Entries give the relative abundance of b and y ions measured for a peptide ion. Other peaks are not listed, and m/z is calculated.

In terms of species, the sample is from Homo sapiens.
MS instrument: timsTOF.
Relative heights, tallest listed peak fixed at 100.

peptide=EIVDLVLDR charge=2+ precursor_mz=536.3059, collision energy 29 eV
(403.23;51) = y_3
(457.23;38) = b_4
(502.30;100) = y_4
(570.31;59) = b_5
(615.38;59) = y_5
(730.41;49) = y_6
(829.48;93) = y_7
(942.56;42) = y_8

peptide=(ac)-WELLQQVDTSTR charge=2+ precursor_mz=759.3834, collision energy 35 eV
(358.14;30) = b_2
(464.25;26) = y_4
(471.22;100) = b_3
(579.27;24) = y_5
(584.31;31) = b_4
(678.34;39) = y_6
(712.37;37) = b_5
(806.40;38) = y_7
(840.43;9) = b_6
(934.46;12) = y_8
(939.49;17) = b_7
(1047.54;41) = y_9
(1054.52;17) = b_8
(1160.63;50) = y_10
(1242.60;27) = b_10

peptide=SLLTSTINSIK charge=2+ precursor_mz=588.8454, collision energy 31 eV
(314.21;39) = b_3
(461.27;51) = y_4
(574.36;49) = y_5
(675.40;29) = y_6
(762.44;69) = y_7
(863.48;100) = y_8
(976.57;57) = y_9

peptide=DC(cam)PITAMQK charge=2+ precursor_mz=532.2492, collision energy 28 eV
(275.17;8) = y_2
(276.06;6) = b_2
(373.12;7) = b_3
(406.21;6) = y_3
(477.25;10) = y_4
(486.20;4) = b_4
(578.30;28) = y_5
(587.25;11) = b_5
(691.38;9) = y_6
(788.43;100) = y_7
(917.39;5) = b_8

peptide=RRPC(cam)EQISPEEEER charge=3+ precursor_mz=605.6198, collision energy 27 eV
(304.16;50) = y_2
(313.21;29) = b_2
(350.17;56) = b_5(2+)
(394.67;53) = y_6(2+)
(414.20;36) = b_6(2+)
(470.74;59) = b_7(2+)
(514.26;88) = b_8(2+)
(562.25;49) = y_4
(562.79;33) = b_9(2+)
(570.29;39) = b_4
(627.31;53) = b_10(2+)
(691.29;13) = y_5
(691.83;42) = b_11(2+)
(699.34;24) = b_5
(751.83;39) = y_12(2+)
(756.35;100) = b_12(2+)
(788.34;81) = y_6
(820.87;53) = b_13(2+)
(827.39;24) = b_6
(829.88;48) = y_13(2+)
(875.37;48) = y_7
(940.48;26) = b_7
(988.46;26) = y_8
(1116.52;23) = y_9
(1502.64;31) = y_12

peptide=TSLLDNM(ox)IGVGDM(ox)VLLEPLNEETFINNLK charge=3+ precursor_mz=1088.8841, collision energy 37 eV
(415.26;46) = b_4
(488.28;58) = y_4
(601.37;37) = y_5
(716.38;84) = y_12(2+)
(748.44;52) = y_6
(780.90;78) = y_13(2+)
(791.36;59) = b_7
(837.44;71) = y_14(2+)
(849.48;41) = y_7
(893.98;27) = y_15(2+)
(904.44;52) = b_8
(961.47;88) = b_9
(978.53;59) = y_8
(1060.53;33) = b_10
(1103.06;100) = y_19(2+)
(1107.57;27) = y_9
(1152.59;62) = y_20(2+)
(1221.61;47) = y_10
(1334.70;57) = y_11
(1431.75;64) = y_12
(1560.79;28) = y_13
(1591.77;36) = b_15
(1673.87;22) = y_14

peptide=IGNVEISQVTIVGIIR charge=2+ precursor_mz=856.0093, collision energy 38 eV
(285.16;20) = b_3
(288.20;33) = y_2
(384.22;27) = b_4
(401.29;18) = y_3
(458.31;58) = y_4
(513.27;64) = b_5
(557.38;23) = y_5
(626.35;100) = b_6
(670.46;40) = y_6
(713.38;3) = b_7
(771.51;87) = y_7
(841.44;24) = b_8
(870.58;39) = y_8
(940.51;36) = b_9
(998.64;35) = y_9
(1041.56;20) = b_10
(1085.67;37) = y_10
(1198.75;48) = y_11
(1253.71;32) = b_12
(1310.73;16) = b_13
(1327.79;25) = y_12
(1423.82;17) = b_14
(1426.86;14) = y_13

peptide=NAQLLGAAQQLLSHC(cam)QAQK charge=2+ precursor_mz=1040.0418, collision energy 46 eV
(314.15;100) = b_3
(427.23;59) = b_4
(540.31;30) = b_5
(634.30;80) = y_5
(668.37;66) = b_7
(739.41;31) = b_8
(858.39;39) = y_7
(1411.71;38) = y_12